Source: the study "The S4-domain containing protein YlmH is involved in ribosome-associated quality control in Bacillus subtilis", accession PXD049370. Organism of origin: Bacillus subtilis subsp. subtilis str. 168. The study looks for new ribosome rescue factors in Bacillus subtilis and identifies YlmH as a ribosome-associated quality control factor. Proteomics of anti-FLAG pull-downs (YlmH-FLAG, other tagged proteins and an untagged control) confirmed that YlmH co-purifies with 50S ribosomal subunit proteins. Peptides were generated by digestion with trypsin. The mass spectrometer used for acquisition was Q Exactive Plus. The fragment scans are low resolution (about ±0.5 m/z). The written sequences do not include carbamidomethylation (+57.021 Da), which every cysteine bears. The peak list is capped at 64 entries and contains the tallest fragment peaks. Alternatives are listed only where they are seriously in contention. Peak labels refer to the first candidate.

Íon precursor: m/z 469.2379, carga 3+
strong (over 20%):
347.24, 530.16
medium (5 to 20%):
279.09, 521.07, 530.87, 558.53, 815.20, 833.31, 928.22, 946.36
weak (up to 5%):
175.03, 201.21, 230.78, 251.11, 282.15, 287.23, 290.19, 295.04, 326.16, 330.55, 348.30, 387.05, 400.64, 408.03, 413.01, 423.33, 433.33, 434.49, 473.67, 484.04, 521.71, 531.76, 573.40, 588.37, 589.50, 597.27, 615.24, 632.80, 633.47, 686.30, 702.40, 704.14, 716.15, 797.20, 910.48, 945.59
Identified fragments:
175.03  y1 +R
290.19  y2 +D
347.24  y3 +G
230.78  y4^2 +L
573.40  y5 +I
287.23  y5^2
702.40  y6 +E
833.31  b8
946.36  b9 +I
473.67  b9^2
530.16  b10^2 +L
558.53  b11^2 +G
686.30  b7-H2O
ID: ETLSAMAEILGDR, probability 99%
Formula: C58H100N16O22S
Theoretical neutral mass: 1404.6919 Da
Mass error: -0.0 ppm
Share of listed intensity explained: 68%
Bonds covered: 6 of 12
Source protein: Ribosomal RNA small subunit methyltransferase I (rsmI, P37544)
Location: 180-192
Species: Bacillus subtilis
Precursor neutral mass: 1404.692 Da